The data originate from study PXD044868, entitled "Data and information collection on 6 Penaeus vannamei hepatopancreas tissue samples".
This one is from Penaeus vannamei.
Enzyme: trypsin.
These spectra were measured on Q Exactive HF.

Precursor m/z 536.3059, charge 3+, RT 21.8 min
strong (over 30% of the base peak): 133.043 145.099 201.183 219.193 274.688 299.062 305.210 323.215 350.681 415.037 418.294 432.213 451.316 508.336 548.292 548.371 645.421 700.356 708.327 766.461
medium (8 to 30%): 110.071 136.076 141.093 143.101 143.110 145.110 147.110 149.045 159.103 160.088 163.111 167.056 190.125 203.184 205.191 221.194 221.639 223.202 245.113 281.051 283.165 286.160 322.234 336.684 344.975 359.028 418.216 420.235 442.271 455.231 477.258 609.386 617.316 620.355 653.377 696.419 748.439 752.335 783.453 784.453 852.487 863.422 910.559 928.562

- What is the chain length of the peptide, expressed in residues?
  8 residues.

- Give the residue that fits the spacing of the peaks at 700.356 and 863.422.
  Gap of 163.066 observed, consistent with residue mass 163.063 for tyrosine (Y).

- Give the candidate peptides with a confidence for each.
  1) (+304.21)-HEEYVPPK(+304.21) [almost certain, 99%]

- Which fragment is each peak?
  451.316,y1
548.371,y2
274.688,y2 2+
645.421,y3
323.215,y3 2+
442.271,b1
221.639,b1 2+
286.160,b2 2+
700.356,b3
350.681,b3 2+
863.422,b4
432.213,b4 2+
110.071,imm(H)
136.076,imm(Y)
305.210,tag ion

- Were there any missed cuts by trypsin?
  No, none.

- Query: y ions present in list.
  y1, y2 and y3.

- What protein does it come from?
  Uncharacterized protein (C7M84_010929, A0A423T2L2), residues 237 to 244; number of other genes with the same peptide: 1.